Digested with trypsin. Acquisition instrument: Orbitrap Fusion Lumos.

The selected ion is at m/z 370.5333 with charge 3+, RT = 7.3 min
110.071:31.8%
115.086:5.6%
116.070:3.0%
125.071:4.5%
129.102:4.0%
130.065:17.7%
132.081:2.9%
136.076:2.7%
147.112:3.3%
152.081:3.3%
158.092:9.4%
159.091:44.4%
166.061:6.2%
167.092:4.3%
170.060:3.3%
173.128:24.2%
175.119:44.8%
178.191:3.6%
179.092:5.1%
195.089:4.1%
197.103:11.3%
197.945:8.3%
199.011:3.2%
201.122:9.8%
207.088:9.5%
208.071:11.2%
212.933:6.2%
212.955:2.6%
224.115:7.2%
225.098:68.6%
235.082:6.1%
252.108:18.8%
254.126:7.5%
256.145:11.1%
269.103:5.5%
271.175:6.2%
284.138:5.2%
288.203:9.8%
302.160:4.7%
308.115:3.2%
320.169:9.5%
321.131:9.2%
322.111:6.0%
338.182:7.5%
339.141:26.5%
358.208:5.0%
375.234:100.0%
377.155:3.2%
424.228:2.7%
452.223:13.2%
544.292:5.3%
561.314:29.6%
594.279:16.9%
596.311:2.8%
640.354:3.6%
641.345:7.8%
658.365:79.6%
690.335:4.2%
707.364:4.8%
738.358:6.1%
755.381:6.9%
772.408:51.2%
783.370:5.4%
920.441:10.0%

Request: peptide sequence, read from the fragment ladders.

The precursor, m/z 370.5333 with charge state 3+, has neutral mass 1108.578 Da.

y-ion series, C-terminus onward, starting at 19.018 (water plus a proton):
y1 175.119: +156.101 = R
y2 288.203: +113.084 = L/I
y3 375.234: +87.031 = S
y4 561.314: +186.080 = W
y5 658.365: +97.051 = P
y6 772.408: +114.043 = N
Gap between the last y ion and the whole peptide (MH+): 337.18 = an open gap

b ions: N-terminus first, starting mass one proton (1.007):
b2 201.122: +200.115 = a gap (could be L/I + S, or T + V, in either order)
b3 338.182: +137.060 = H
b4 452.223: +114.041 = N

These singly charged ions give only part of the sequence: <200.115>HNPWSLR. L stands for leucine or isoleucine, which have the same mass.

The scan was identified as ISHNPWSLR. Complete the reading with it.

IS weighs 200.116, for the gap of 200.115.
Peptide mass: 1108.578 Da (calculated).

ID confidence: very strong
Peak annotations:
* 375.23 = y3
* 658.37 = y5
* 225.10 = internal SH
* 772.41 = y6
* 175.12 = y1
* 159.09 = immonium W
* 110.07 = immonium H
* 561.31 = y4
* 339.14 = internal SHN
* 173.13 = a2
* 252.11 = internal HN
* 452.22 = b4
* 197.10 = internal SH-CO
* 256.15 = internal PW-CO
* 201.12 = b2
* 288.20 = y2
* 320.17 = b3-H2O
* 207.09 = internal SH-H2O
* 158.09 = y1-NH3
* 321.13 = internal SHN-H2O
* 641.35 = y5-NH3
* 338.18 = b3
* 224.12 = internal HN-CO
* 755.38 = y6-NH3
* 271.18 = y2-NH3
* 544.29 = y4-NH3
* 284.14 = internal PW
* 358.21 = y3-NH3
* 640.35 = y5-H2O
* 424.23 = a4